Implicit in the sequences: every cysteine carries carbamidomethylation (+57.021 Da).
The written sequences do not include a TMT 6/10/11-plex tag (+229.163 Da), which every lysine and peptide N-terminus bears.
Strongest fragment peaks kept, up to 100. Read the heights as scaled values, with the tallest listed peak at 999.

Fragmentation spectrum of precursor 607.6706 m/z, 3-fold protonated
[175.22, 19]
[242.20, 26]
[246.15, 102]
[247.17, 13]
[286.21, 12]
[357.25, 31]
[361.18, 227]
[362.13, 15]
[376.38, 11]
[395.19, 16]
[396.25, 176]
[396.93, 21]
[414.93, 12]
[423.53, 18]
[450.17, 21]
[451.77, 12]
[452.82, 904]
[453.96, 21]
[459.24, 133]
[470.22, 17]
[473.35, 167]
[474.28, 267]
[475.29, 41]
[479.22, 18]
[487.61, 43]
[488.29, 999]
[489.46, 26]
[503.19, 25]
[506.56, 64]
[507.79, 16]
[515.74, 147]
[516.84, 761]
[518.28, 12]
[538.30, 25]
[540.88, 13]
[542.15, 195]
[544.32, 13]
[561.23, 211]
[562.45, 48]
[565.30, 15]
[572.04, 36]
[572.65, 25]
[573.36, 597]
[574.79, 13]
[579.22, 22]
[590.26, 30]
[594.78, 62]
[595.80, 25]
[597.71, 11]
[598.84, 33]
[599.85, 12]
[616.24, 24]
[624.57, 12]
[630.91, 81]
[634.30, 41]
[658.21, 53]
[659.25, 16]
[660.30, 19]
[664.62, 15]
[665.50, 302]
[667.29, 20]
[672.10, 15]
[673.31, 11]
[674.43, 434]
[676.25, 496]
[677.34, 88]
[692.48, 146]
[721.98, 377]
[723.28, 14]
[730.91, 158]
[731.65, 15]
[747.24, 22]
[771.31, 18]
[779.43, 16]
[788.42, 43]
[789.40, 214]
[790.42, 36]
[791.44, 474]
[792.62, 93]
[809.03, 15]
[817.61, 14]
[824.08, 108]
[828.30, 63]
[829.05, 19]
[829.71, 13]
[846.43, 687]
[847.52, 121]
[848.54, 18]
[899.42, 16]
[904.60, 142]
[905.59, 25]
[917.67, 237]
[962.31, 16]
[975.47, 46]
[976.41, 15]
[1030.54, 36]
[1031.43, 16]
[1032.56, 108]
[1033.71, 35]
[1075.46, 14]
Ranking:
1. SFDIVIAGLDSIDAR, 99%
Chemical formula: C78[13C]4H134N19[15N]O26
Intensity explained: 82%
Cleavages seen: 12 of 14
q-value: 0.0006
Protein: NEDD8-activating enzyme E1 catalytic subunit (PAPYR_10570, A0ABQ8U9H5)
Observed mass: 1819.990 Da
What each peak is: 246.15 (y2), 361.18 (y3), 362.13 (y3 isotope), 396.25 (b5^2+), 452.82 (b6^2+), 459.24 (y9^2+), 474.28 (y4), 475.29 (y4 isotope), 488.29 (b7^2+), 515.74 (y10^2+), 516.84 (b8^2+), 561.23 (y5), 573.36 (b9^2+), 579.22 (b3), 630.91 (b10^2+), 665.50 (b11-H2O^2+), 674.43 (b11^2+), 676.25 (y6), 677.34 (y6 isotope), 692.48 (b4), 721.98 (b12-H2O^2+), 730.91 (b12^2+), 788.42 (b13^2+), 789.40 (y7), 790.42 (y7 isotope), 791.44 (b5), 792.62 (b5 isotope), 824.08 (b14^2+), 846.43 (y8), 847.52 (y8 isotope), 904.60 (b6), 905.59 (b6 isotope), 975.47 (b7), 976.41 (b7 isotope), 1030.54 (y10), 1031.43 (y10 isotope), 1032.56 (b8), 1033.71 (b8 isotope)

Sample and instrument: The sample under study is from Paratrimastix pyriformis. Sample conditions: material: cells; tmt channels: differential centrifugation subcellular fractions (LOPIT). The enzyme used for digestion was trypsin. The instrument in this experiment was Orbitrap Fusion; ions were fragmented by CID. Fragments were measured at unit resolution, so match them within 0.5 m/z.